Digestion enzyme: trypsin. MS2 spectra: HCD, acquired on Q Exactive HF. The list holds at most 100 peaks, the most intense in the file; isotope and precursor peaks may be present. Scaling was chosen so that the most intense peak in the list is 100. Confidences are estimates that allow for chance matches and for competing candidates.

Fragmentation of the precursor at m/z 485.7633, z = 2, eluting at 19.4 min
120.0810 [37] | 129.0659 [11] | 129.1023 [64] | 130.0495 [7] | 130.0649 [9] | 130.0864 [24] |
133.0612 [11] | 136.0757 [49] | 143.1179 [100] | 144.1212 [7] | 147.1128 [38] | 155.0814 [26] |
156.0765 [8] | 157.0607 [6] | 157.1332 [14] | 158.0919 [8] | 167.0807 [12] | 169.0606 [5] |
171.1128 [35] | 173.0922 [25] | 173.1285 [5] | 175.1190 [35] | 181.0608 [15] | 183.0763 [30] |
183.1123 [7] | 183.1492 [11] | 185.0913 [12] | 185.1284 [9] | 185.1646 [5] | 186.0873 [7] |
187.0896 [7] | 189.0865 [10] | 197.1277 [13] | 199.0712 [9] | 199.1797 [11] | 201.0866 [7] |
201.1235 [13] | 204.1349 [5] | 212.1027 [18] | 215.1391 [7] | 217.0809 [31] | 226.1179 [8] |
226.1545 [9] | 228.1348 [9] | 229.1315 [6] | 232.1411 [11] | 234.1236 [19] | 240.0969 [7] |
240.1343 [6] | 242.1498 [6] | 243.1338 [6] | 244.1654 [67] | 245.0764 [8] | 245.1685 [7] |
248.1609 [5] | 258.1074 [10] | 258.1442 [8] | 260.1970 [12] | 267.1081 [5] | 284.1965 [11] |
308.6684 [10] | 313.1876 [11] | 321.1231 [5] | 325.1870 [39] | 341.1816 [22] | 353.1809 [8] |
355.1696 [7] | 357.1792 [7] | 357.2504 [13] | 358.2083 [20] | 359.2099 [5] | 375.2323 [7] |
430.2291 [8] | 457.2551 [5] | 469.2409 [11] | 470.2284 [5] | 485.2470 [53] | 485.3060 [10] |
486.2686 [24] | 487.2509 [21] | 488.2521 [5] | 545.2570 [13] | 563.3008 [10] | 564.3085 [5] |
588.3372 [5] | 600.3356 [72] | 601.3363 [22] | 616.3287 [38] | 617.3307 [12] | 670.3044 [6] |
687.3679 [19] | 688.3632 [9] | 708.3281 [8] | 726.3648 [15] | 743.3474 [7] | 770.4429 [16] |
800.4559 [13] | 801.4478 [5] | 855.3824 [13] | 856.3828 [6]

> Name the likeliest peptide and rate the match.
  EAGILENPK, 99%

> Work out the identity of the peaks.
| m/z | ion |
|---|---|
| 129.1023 | y1-H2O+ |
| 130.0864 | y1-NH3+ |
| 147.1128 | y1+ |
| 173.0922 | a2+ |
| 183.0763 | b2-H2O+ |
| 201.0866 | b2+ |
| 226.1545 | y2-H2O+ |
| 240.0969 | b3-H2O+ |
| 242.1498 | internal AGI |
| 244.1654 | y2+ |
| 245.1685 | y2+ 13C |
| 258.1074 | b3+ |
| 284.1965 | internal GIL |
| 341.1816 | y3-NH3+ |
| 353.1809 | b4-H2O+ |
| 357.1792 | internal LEN |
| 358.2083 | y3+ |
| 359.2099 | y3+ 13C |
| 469.2409 | y4-H2O+ |
| 470.2284 | y4-NH3+ |
| 600.3356 | y5+ |
| 601.3363 | y5+ 13C |
| 770.4429 | y7+ |

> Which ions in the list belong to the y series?
y1, y2, y3, y5 and y7.

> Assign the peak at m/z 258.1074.
The ion b3+ gives the peak at m/z 258.1074; it corresponds to the first 3 residues (EAG), charge 1+.